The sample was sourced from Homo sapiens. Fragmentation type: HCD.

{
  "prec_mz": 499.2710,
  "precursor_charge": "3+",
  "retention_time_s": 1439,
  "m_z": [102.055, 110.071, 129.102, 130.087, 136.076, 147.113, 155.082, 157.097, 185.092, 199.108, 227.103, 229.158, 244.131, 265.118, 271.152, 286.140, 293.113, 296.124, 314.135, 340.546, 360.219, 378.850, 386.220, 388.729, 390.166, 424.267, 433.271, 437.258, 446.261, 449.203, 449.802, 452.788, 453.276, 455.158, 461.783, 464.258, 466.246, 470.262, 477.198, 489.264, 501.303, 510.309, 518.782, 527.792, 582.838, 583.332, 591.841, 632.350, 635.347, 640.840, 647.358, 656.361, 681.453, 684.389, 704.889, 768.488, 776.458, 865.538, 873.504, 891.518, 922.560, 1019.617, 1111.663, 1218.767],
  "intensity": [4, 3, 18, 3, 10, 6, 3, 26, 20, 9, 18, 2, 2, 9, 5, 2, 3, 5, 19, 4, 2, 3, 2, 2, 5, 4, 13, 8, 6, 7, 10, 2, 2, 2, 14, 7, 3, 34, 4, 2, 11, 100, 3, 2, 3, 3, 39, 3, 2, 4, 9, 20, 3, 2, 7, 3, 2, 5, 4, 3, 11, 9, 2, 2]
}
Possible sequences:
  SPEYPGPSHRIKK | 0.99
Mods: none; Molecular formula: C67H106N20O19; Precursor mass error: -2.1 ppm; Matched intensity: 83%; Protein match: Septin-7 (SEPTIN7, Q16181); Residues: 77-89; Taxon: Homo sapiens; Measured neutral mass: 1494.791 Da; Order not shown by the fragments: H9-K12
Fragment matches: 102.055: imm(E), 110.071: imm(H), 129.102: y1-H2O, 130.087: y1-NH3, 136.076: imm(Y), 147.113: y1, 155.082: int(PG), 157.097: a2, 185.092: b2, 199.108: int(PE-CO), 227.103: int(PE), 265.118: int(EY-CO), 286.140: a3, 293.113: int(EY), 296.124: b3-H2O, 314.135: b3, 390.166: int(PEY), 424.267: y7-H2O++, 433.271: y7++, 449.203: a4, 461.783: y8++, 470.262: y12+++, 477.198: b4, 501.303: y9-H2O++, 510.309: y9++, 582.838: y10-H2O++, 583.332: y10-NH3++, 591.841: y10++, 647.358: y11-H2O++, 656.361: y11++, 681.453: y5, 704.889: y12++, 768.488: y6, 865.538: y7, 922.560: y8, 1019.617: y9